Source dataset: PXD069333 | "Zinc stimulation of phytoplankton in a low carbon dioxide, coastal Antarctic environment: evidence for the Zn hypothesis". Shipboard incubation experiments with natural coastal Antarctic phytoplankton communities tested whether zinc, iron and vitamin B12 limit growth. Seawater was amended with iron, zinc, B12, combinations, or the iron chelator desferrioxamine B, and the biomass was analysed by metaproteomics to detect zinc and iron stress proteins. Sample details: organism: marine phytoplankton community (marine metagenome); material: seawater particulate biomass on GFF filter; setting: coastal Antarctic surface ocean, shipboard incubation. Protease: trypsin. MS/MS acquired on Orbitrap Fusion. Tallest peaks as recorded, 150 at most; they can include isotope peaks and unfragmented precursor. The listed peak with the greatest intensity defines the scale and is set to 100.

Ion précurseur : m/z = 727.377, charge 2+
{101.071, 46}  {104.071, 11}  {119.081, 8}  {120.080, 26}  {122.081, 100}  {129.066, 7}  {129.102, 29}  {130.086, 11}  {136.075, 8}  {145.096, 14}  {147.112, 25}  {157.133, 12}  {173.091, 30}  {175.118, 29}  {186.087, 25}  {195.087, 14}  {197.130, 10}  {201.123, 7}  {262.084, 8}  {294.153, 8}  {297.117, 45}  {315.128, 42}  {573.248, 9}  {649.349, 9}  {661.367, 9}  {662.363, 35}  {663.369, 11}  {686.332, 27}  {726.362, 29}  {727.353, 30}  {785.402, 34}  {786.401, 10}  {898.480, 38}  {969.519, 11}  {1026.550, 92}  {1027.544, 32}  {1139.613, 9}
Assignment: EGQIGAIVLC[Carbamidomethyl]HTR
Conf.: 90%
Other possibilities: none found
Mods: carbamidomethylation on C10 | Explained intensity: 51% | Precursor neutral mass: 1452.739 Da
Assigned peaks:
y1 175.118
y4 573.248
y5 686.332
y6 785.402
y7 898.480
y8 969.519
y9 1026.550
y10 1139.613
b3 315.128
b3-18 297.117
internal GA 129.066
internal GQ 186.087
imm Q 101.071
y6+i 786.401
y9+i 1027.544